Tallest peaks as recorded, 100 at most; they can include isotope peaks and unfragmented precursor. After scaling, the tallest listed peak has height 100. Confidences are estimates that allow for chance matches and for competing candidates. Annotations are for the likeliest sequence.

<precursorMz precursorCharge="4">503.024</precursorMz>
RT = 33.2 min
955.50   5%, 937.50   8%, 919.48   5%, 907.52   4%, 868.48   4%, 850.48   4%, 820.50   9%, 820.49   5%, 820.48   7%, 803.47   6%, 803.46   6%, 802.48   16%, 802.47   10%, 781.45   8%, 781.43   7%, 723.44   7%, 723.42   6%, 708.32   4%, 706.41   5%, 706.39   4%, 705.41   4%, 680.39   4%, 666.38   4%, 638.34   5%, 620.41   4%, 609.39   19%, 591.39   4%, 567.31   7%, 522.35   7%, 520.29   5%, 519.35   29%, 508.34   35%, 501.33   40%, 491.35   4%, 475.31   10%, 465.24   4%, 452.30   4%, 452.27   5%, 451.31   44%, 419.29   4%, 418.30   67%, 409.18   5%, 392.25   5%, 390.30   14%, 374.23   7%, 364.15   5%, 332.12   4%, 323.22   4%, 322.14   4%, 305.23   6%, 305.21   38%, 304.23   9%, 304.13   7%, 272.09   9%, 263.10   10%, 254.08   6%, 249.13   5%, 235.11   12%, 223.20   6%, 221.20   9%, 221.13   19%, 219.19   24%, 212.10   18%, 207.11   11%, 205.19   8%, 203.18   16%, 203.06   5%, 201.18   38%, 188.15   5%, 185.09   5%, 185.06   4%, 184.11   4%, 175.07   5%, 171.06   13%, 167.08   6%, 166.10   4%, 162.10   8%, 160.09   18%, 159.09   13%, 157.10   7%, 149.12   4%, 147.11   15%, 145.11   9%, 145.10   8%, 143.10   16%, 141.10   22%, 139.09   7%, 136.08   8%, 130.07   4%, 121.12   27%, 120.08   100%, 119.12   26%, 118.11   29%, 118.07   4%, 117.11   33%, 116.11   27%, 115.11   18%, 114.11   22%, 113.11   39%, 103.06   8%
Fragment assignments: 113.11 [tag reporter], 114.11 [tag reporter], 115.11 [tag reporter], 116.11 [tag reporter], 117.11 [tag reporter], 118.11 [tag reporter], 119.12 [tag reporter], 121.12 [tag reporter], 304.13 [int(SSF-H2O)], 305.21 [cleaved tag], 322.14 [int(SSF)], 364.15 [int(TFD)], 390.30 [a_1], 418.30 [b_1], 451.31 [y_1], 491.35 [a_2], 501.33 [b_2-H2O], 508.34 [y_2], 519.35 [b_2], 591.39 [y_3-H2O], 609.39 [y_3], 705.41 [y_4-H2O], 706.41 [y_4-NH3], 723.42 [y_4], 781.45 [b_4], 802.48 [y_5-H2O], 803.46 [y_5-NH3], 820.49 [y_5], 868.48 [b_5], 907.52 [y_6], 937.50 [b_6-H2O], 955.50 [b_6]
Best hit: (itraq8)-LTFDSSFSPNTGK(itraq8)
Conf.: high
Mods: an iTRAQ 8-plex tag on the N-terminus and an iTRAQ 8-plex tag on K13
Molecular formula: C76[13C]14H141N21[15N]2O28
Monoisotopic mass: 2008.0727 Da
Share of listed intensity explained: 48%
Bonds covered: 11 of 12
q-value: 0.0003
Protein match: Non-selective voltage-gated ion channel VDAC1 (Vdac1, Q60932)
Residues: 110-122
Organism: Mus musculus
Neutral mass: 2008.067 Da
Residues the ladder does not order: F3-D4

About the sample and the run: Material from Mus musculus was analysed. Cleaved with trypsin. Acquisition was done on TripleTOF 5600.